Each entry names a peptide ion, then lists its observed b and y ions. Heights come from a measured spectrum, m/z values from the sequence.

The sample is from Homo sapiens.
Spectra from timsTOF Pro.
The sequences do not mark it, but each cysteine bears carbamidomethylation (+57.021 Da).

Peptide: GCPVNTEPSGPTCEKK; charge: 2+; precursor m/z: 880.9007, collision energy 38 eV
BEGIN PEAKS
x=275.208 y=42 y2,
x=315.112 y=37 b3,
x=414.181 y=87 b4,
x=564.281 y=83 y4,
x=665.329 y=100 y5,
x=758.314 y=35 b7,
x=819.403 y=37 y7,
x=855.367 y=42 b8,
x=1003.488 y=27 y9,
x=1132.530 y=75 y10
END PEAKS

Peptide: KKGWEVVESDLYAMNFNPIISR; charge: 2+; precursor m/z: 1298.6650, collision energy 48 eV
BEGIN PEAKS
x=375.235 y=62 y3,
x=500.298 y=49 b4,
x=585.372 y=100 y5,
x=629.341 y=96 b5,
x=728.409 y=28 b6,
x=1271.663 y=23 b11,
x=1325.667 y=30 y11,
x=1434.726 y=51 b12
END PEAKS

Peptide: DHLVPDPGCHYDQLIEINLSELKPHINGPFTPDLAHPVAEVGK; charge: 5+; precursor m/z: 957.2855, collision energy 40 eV
BEGIN PEAKS
x=253.093 y=35 b2,
x=303.203 y=37 y3,
x=366.177 y=82 b3,
x=465.246 y=100 b4,
x=564.748 y=63 b10++,
x=677.325 y=78 b6,
x=699.404 y=18 y7,
x=945.428 y=34 b16++,
x=1058.991 y=57 b18++,
x=1233.661 y=17 y23++
END PEAKS

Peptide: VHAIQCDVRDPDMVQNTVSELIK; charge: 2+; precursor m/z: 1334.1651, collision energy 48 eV
BEGIN PEAKS
x=308.172 y=58 b3,
x=421.256 y=58 b4,
x=502.324 y=92 y4,
x=589.356 y=100 y5,
x=688.424 y=66 y6,
x=824.372 y=63 b7,
x=1194.568 y=26 b10,
x=1291.621 y=34 b11
END PEAKS

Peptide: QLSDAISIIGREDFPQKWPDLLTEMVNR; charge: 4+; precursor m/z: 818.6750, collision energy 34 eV
BEGIN PEAKS
x=242.150 y=45 b2,
x=289.162 y=76 y2,
x=329.182 y=56 b3,
x=375.184 y=42 y6++,
x=388.230 y=28 y3,
x=519.271 y=56 y4,
x=594.308 y=59 y10++,
x=628.330 y=27 b6,
x=648.313 y=26 y5,
x=687.348 y=42 y11++,
x=715.362 y=65 b7,
x=749.361 y=51 y6,
x=751.395 y=33 y12++,
x=773.399 y=44 b14++,
x=815.424 y=100 y13++,
x=862.445 y=11 y7,
x=863.951 y=50 y14++,
x=885.955 y=12 b16++,
x=937.485 y=40 y15++,
x=950.002 y=48 b17++,
x=975.529 y=32 y8,
x=1059.520 y=62 y17++,
x=1091.568 y=11 b19++,
x=1187.609 y=48 y10,
x=1222.623 y=35 y20++
END PEAKS

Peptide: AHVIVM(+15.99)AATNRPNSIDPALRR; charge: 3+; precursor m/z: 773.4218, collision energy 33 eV
BEGIN PEAKS
x=209.103 y=43 b2,
x=306.701 y=54 y5++,
x=308.172 y=57 b3,
x=421.256 y=61 b4,
x=520.324 y=100 b5,
x=590.816 y=9 b11++,
x=612.394 y=89 y5,
x=667.360 y=19 b6,
x=704.892 y=61 y12++,
x=755.416 y=22 y13++,
x=790.934 y=37 y14++,
x=826.453 y=11 y15++,
x=949.505 y=35 y17++,
x=1006.047 y=61 y18++,
x=1055.581 y=42 y19++,
x=1072.573 y=39 b20++,
x=1138.633 y=41 y10
END PEAKS

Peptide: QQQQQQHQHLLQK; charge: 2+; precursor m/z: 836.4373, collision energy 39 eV
BEGIN PEAKS
x=257.124 y=41 b2,
x=275.171 y=64 y2,
x=385.183 y=36 b3,
x=388.255 y=100 y3,
x=501.340 y=22 y4,
x=513.242 y=32 b4,
x=638.398 y=38 y5,
x=641.300 y=28 b5,
x=766.457 y=30 y6,
x=769.359 y=7 b6,
x=903.516 y=39 y7,
x=906.418 y=25 b7,
x=1031.574 y=28 y8,
x=1034.476 y=35 b8,
x=1159.633 y=22 y9,
x=1171.535 y=47 b9,
x=1287.692 y=8 y10,
x=1397.703 y=19 b11
END PEAKS

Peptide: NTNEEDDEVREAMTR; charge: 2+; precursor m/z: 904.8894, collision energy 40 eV
BEGIN PEAKS
x=407.207 y=19 y3,
x=478.244 y=85 y4,
x=588.226 y=100 b5,
x=763.388 y=77 y6,
x=818.280 y=50 b7,
x=862.456 y=100 y7,
x=947.322 y=50 b8
END PEAKS

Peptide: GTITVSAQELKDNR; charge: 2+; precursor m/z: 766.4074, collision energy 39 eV
BEGIN PEAKS
x=289.162 y=65 y2,
x=373.208 y=26 b4,
x=404.189 y=29 y3,
x=472.277 y=30 b5,
x=532.284 y=68 y4,
x=559.309 y=27 b6,
x=630.346 y=28 b7,
x=645.368 y=46 y5,
x=758.404 y=33 b8,
x=774.410 y=60 y6,
x=902.469 y=48 y7,
x=973.506 y=53 y8,
x=1060.538 y=100 y9,
x=1159.607 y=18 y10,
x=1260.654 y=21 y11
END PEAKS

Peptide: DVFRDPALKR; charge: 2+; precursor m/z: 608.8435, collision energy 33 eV
BEGIN PEAKS
x=362.171 y=37 b3,
x=416.298 y=21 y3,
x=487.335 y=24 y4,
x=518.272 y=57 b4,
x=584.388 y=100 y5,
x=633.299 y=99 b5,
x=699.415 y=38 y6,
x=730.352 y=21 b6,
x=801.389 y=23 b7,
x=914.473 y=19 b8,
x=1002.584 y=17 y8,
x=1042.568 y=27 b9
END PEAKS

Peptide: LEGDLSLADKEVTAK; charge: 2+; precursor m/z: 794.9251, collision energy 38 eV
BEGIN PEAKS
x=243.134 y=64 b2,
x=319.198 y=80 y3,
x=415.182 y=41 b4,
x=418.266 y=100 y4,
x=528.266 y=30 b5,
x=615.298 y=29 b6,
x=728.383 y=25 b7,
x=790.430 y=40 y7,
x=799.420 y=10 b8,
x=861.468 y=10 y8,
x=974.552 y=10 y9,
x=1042.542 y=10 b10,
x=1061.584 y=75 y10,
x=1346.716 y=26 y13,
x=1442.737 y=25 b14,
x=1475.759 y=10 y14
END PEAKS

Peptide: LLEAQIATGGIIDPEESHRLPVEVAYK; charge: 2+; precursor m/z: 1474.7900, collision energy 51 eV
BEGIN PEAKS
x=480.282 y=98 y4,
x=668.398 y=59 b6,
x=954.525 y=17 b10,
x=1067.609 y=19 b11,
x=1295.721 y=100 b13,
x=1653.859 y=80 y14
END PEAKS